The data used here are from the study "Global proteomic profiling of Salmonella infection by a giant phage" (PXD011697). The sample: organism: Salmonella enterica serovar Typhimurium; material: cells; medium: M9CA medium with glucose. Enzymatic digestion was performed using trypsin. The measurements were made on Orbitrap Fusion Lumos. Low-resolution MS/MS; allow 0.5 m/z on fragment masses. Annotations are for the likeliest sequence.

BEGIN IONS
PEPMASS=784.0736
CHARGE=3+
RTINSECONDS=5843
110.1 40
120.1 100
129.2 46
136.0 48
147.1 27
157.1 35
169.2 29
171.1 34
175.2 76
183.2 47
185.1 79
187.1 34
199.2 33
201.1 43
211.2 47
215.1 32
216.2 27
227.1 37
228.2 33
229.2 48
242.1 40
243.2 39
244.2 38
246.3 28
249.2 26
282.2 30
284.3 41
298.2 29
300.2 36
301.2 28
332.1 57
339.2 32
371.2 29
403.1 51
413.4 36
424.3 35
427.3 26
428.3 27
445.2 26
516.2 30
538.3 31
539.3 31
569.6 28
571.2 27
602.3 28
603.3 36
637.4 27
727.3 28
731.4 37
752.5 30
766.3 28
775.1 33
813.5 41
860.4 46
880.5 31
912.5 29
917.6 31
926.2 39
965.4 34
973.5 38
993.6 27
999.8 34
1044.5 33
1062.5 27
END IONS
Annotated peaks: 175.2 [y1] | 246.3 [y2] | 445.2 [y4] | 516.2 [y5] | 603.3 [y6] | 731.4 [y7] | 860.4 [y8] | 973.5 [y9] | 1044.5 [y10] | 185.1 [b2] | 332.1 [b3] | 403.1 [b4] | 637.4 [b6] | 880.5 [b8] | 993.6 [b9] | 427.3 [y4-H2O] | 428.3 [y4-NH3] | 1062.5 [b10-H2O] | 157.1 [a2 or y1-H2O] | 120.1 [F immonium] | 136.0 [Y immonium]
Assignment: (+26.02)-TGFAYADQISLLALEQSAQAAR
Confidence: 0.90
Mods: an acetaldehyde adduct on the N-terminus
Cleavages seen: 15 of 21
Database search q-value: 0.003
Precursor neutral mass: 2349.199 Da
Order taken from the database: T1-G2, Y5-A6, D7-Q8, S10-L12, Q19-A20